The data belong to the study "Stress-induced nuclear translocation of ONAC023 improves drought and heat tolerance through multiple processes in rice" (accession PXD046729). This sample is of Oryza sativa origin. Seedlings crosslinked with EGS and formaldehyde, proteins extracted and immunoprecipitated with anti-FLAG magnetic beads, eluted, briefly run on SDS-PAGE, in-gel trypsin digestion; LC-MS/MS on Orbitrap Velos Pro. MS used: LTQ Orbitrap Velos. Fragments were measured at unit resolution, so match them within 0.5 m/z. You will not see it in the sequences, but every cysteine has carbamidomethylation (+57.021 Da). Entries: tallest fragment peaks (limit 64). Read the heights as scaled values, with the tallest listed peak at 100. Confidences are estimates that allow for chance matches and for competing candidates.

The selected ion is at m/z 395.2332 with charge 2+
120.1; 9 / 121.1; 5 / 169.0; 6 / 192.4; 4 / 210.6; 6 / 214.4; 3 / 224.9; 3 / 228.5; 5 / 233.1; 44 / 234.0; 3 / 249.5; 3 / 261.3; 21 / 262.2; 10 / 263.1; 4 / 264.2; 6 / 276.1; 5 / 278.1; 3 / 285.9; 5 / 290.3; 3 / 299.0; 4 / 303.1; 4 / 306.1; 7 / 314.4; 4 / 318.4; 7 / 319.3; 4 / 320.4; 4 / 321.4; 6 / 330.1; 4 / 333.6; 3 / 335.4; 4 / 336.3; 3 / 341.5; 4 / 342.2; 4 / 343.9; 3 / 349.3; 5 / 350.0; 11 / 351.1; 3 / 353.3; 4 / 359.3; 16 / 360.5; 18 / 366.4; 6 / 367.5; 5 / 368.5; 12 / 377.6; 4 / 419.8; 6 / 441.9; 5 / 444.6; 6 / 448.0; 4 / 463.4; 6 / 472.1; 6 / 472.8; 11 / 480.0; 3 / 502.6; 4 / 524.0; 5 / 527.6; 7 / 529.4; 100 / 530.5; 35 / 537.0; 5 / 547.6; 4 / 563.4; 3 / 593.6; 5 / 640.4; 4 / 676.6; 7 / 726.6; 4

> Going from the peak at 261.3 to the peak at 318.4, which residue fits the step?
The observed gap, 57.1, agrees with the residue mass of glycine (G), 57.0.

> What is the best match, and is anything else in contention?
1. LM[Oxidation]GIALR, highly likely, 95%

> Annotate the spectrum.
y3+ (359.3) | y5+ (529.4) | y6+ (676.6) | b2+ (261.3) | b3+ (318.4) | a2+ (233.1) | a3+ (290.3) | y5+ M+1 (530.5)

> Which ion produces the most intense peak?
At m/z 529.4: y5+, corresponding to the last 5 residues (GIALR), charge 1+.

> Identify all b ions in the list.
b2 and b3.

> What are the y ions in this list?
y3, y5 and y6.

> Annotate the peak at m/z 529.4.
It is y5+ at m/z 529.4: the last 5 residues (GIALR), charge 1+.